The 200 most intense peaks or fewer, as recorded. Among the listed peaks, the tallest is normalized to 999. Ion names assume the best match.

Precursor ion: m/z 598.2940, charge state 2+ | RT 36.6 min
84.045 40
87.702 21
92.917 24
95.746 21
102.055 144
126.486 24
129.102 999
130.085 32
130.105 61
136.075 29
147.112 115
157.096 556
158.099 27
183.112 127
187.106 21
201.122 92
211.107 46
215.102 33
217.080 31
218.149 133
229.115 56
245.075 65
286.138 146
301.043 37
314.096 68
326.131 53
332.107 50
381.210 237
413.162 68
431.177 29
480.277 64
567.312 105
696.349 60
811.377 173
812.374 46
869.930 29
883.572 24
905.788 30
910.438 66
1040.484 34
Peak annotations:
- 147.112: y1+
- 218.149: y2+
- 381.210: y3+
- 480.277: y4+
- 567.312: y5+
- 696.349: y6+
- 811.377: y7+
- 910.438: y8+
- 157.096: b2+
- 286.138: b3+
- 130.085: y1-NH3+
- 201.122: y2-NH3+
- 129.102: a2+
- 187.106: internal-SV
- 211.107: internal-VE-H2O
- 215.102: internal-VD
- 217.080: internal-ES
- 229.115: internal-VE
- 245.075: internal-DE
- 314.096: internal-DES-H2O
- 332.107: internal-DES
- 431.177: internal-VDES
- 84.045: immonium E-H2O
- 102.055: immonium E
- 136.075: immonium Y
- 130.105: a2+ isotope
- 158.099: b2+ isotope
- 812.374: y7+ isotope
Best candidate: GVEVDESVYAK (prob. 99%)
Modifications: none
Molecular formula: C52H82N12O20
Explained intensity: 88%
Protein: Putative dihem cytochrome c (NITMOv2_0741, A0A0K2G990)
Location: 182-192
Taxon: Nitrospira moscoviensis
Precursor neutral mass: 1194.573 Da

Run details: The origin of the sample is Nitrospira moscoviensis. Conditions of this sample: run type: fraction series; strain: M-1; genome: NZ_CP011801.1; material: cells; medium: NOB mineral salts medium with nitrite; setting: membrane bioreactor, steady state; extract: soluble protein fraction, high pH reversed-phase fractionated; fraction: high pH fraction 1. Proteins were cut into peptides with trypsin. Mass spectrometer used: Q Exactive.